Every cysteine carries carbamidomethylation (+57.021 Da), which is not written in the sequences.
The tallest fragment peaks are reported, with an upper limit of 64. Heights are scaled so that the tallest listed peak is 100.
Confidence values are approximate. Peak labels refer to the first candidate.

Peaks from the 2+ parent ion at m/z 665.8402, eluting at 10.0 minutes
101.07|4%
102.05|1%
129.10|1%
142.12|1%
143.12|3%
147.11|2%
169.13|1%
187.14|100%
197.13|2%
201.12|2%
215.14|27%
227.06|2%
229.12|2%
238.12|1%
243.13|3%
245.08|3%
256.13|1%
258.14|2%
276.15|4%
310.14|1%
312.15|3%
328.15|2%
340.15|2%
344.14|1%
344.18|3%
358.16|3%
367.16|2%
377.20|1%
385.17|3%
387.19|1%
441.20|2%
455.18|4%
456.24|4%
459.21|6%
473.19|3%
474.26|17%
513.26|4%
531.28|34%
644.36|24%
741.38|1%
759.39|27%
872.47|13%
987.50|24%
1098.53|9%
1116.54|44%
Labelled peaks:
147.11,y1
276.15,y2
377.20,y3
474.26,y4
531.28,y5
644.36,y6
759.39,y7
872.47,y8
987.50,y9
1116.54,y10
215.14,b2
344.18,b3
459.21,b4
129.10,y1-H2O
258.14,y2-H2O
456.24,y4-H2O
513.26,y5-H2O
741.38,y7-H2O
1098.53,y10-H2O
197.13,b2-H2O
441.20,b4-H2O
187.14,a2
201.12,int DI-CO
227.06,int ED-H2O
229.12,int DI
238.12,int GPT-H2O
243.13,int LE
245.08,int ED
256.13,int GPT
310.14,int PTE-H2O
328.15,int PTE
340.15,int LED-H2O
344.14,int DID
358.16,int LED
385.17,int GPTE
473.19,int EDID
102.05,imm(E)
Candidates, best first: {"TLEDIDLGPTEK": 0.99}
Molecular formula: C57H95N13O23; Calculated mass: 1329.6664 Da; Mass error: -0.4 ppm; Bonds covered: 10 of 11; Measured neutral mass: 1329.666 Da; Order not shown by the fragments: T1-L2

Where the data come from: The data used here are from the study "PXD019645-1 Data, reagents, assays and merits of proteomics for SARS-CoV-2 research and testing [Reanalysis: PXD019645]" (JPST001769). Protein digestion was performed with trypsin. Note that the instrument was Orbitrap Fusion Lumos.